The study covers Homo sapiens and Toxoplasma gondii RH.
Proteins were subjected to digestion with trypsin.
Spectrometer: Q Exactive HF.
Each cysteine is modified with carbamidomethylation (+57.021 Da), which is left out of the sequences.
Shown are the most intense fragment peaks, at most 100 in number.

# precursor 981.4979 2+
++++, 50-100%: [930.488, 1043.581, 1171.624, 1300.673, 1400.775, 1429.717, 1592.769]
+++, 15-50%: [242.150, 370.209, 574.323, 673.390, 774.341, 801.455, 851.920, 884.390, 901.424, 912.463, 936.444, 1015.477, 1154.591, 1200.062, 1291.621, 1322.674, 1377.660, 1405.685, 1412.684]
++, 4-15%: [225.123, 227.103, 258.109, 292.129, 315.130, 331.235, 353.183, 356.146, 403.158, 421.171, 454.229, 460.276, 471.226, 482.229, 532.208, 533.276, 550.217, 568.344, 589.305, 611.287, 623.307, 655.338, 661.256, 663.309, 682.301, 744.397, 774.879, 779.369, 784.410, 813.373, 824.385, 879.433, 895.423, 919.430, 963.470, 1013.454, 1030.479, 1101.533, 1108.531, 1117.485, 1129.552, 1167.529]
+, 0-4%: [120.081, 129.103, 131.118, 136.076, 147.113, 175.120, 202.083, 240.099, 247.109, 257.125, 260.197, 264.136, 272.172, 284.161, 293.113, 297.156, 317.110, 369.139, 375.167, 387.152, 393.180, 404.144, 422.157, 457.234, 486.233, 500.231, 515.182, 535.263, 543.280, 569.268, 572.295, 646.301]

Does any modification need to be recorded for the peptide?
No modifications to list.

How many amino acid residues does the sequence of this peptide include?
A total of 16 residues.

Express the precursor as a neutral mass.
In daltons, 1960.981, from (m/z − 1.00728) × 2.

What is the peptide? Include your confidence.
LQQYEEQLEQVNEALK (prob. 0.99)

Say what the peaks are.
{"129.103": "y1-H2O", "136.076": "imm. Y", "147.113": "y1", "225.123": "b2-NH3", "240.099": "EQ-H2O internal", "242.150": "b2", "257.125": "QQ internal", "258.109": "EQ internal", "260.197": "y2", "264.136": "QY-CO internal", "292.129": "QY internal", "293.113": "YE internal", "315.130": "NEA internal", "331.235": "y3", "353.183": "b3-NH3", "369.139": "EEQ-H2O internal", "370.209": "b3", "387.152": "EEQ internal", "404.144": "YEE-H2O internal", "421.171": "QYE internal", "422.157": "YEE internal", "457.234": "y8-NH3^2", "460.276": "y4", "533.276": "b4", "550.217": "QYEE internal", "574.323": "y5", "673.390": "y6", "774.341": "b6-NH3", "784.410": "y7-NH3", "801.455": "y7", "851.920": "y14-H2O^2", "912.463": "y8-H2O", "919.430": "b7", "930.488": "y8", "1015.477": "b8-NH3", "1043.581": "y9", "1154.591": "y10-NH3", "1171.624": "y10", "1300.673": "y11", "1412.684": "y12-NH3", "1429.717": "y12", "1592.769": "y13"}